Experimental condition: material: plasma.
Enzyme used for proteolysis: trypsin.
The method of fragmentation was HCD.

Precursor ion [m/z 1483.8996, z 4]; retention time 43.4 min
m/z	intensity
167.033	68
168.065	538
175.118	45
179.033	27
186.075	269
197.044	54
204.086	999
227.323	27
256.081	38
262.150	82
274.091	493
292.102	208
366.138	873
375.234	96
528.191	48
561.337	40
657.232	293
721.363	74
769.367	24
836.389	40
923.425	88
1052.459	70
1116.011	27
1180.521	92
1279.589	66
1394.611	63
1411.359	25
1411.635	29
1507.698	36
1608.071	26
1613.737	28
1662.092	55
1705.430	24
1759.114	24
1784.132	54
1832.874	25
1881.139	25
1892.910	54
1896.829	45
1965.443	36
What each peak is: no assignments
Peptide: no peptide assigned
Measured neutral mass: 5931.569 Da